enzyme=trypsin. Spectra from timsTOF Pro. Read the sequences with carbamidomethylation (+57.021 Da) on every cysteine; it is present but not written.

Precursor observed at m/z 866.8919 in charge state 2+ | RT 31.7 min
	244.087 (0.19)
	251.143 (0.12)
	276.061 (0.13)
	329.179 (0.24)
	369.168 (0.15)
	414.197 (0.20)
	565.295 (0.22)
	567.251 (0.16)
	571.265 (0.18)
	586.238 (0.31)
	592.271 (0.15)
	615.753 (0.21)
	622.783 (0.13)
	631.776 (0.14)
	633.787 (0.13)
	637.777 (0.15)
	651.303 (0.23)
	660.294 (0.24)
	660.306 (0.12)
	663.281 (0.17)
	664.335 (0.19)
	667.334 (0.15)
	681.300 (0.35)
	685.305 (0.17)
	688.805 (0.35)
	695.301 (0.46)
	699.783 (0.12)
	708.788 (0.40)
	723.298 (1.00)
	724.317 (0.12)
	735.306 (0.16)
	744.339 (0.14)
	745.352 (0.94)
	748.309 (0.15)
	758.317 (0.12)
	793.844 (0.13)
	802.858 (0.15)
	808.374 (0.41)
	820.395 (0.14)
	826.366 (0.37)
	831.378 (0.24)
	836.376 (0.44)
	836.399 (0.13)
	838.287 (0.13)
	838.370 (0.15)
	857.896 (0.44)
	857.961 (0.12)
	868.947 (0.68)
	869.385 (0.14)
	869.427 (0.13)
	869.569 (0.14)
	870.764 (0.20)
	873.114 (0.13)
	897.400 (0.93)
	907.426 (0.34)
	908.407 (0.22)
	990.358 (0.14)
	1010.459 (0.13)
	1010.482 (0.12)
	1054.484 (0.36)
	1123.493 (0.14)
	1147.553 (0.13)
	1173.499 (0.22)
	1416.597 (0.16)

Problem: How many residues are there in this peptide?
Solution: 17 amino acid residues.

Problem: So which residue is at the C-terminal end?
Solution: Lysine (K)

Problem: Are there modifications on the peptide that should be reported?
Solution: No reportable modification.

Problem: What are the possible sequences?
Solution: AGDLGGDHLAFSCDVAK, firm, 99%

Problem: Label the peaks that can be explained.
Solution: 592.271 [y5] | 826.366 [y7] | 897.400 [y8] | 1010.482 [y9] | 1147.553 [y10] | 660.306 [y12²⁺] | 688.805 [y13²⁺] | 745.352 [y14²⁺] | 802.858 [y15²⁺] | 831.378 [y16²⁺] | 244.087 [b3] | 414.197 [b5] | 586.238 [b7] | 723.298 [b8] | 836.399 [b9] | 907.426 [b10] | 1054.484 [b11] | 571.265 [b12²⁺] | 1416.597 [b14] | 708.788 [b14²⁺] | 758.317 [b15²⁺] | 793.844 [b16²⁺] | 808.374 [y7-H2O] | 622.783 [y11-H2O²⁺] | 651.303 [y12-H2O²⁺] | 1123.493 [b12-H2O] | 699.783 [b14-H2O²⁺] | 695.301 [a8] | 857.896 [prec-H2O²⁺] | 276.061 [internal CD]

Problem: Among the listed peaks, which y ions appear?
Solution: y5, y7, y8, y9, y10, y12, y13, y14, y15 and y16.

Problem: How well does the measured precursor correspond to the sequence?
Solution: The theoretical m/z is 866.9016, which gives an error of -11.2 ppm.